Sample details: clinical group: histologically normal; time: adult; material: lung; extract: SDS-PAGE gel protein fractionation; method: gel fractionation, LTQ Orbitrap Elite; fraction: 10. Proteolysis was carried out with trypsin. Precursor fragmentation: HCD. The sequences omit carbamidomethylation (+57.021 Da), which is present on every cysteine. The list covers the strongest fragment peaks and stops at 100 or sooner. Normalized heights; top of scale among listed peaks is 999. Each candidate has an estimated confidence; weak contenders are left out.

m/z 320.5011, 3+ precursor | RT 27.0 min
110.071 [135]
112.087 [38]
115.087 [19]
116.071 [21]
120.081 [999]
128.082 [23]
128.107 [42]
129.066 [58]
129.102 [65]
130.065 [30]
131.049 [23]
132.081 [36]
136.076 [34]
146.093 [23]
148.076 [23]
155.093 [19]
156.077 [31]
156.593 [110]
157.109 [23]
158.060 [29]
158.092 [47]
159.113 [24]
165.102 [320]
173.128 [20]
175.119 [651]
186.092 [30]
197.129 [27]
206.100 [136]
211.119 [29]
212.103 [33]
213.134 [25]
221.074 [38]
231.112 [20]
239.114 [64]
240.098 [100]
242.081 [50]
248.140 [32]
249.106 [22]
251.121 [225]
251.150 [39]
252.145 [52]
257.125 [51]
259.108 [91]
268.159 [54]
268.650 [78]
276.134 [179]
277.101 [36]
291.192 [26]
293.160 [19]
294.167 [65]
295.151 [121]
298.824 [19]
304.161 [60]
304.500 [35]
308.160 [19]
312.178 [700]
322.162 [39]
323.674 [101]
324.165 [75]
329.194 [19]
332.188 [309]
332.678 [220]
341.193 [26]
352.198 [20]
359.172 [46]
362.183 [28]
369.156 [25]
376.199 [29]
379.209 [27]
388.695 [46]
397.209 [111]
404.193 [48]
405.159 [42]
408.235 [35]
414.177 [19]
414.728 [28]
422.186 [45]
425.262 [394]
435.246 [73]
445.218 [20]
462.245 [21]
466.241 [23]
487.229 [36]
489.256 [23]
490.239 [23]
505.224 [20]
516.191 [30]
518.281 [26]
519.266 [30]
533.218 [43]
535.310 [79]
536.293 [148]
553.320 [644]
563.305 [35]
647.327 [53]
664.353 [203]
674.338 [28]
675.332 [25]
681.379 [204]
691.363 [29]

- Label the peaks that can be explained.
  imm. H = 110.071, imm. R-NH3 = 112.087, imm. F = 120.081, y2++ = 156.593, y1-H2O = 157.109, y1-NH3 = 158.092, y1 = 175.119, y3++ = 213.134, int. FQ-CO = 248.140, a2 = 251.121, int. IH = 251.150, int. QQ = 257.125, y4-NH3++ = 268.650, int. FQ = 276.134, y2-H2O = 294.167, y2-NH3 = 295.151, y2 = 312.178, y5-NH3++ = 332.678, y5++ = 341.193, int. QIH = 379.209, int. FQQ = 404.193, y3-NH3 = 408.235, y6++ = 414.728, y3 = 425.262, y4-H2O = 535.310, y4-NH3 = 536.293, y4 = 553.320, y5-NH3 = 664.353, y5 = 681.379

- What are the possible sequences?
  MFQQIHR, secure, 99%

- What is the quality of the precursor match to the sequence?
  Error +0.8 ppm vs. calculated m/z 320.5008.

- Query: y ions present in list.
  y1, y2, y3, y4, y5 and y6.

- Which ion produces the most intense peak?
  That peak, m/z 120.081, is imm. F: the immonium ion of phenylalanine.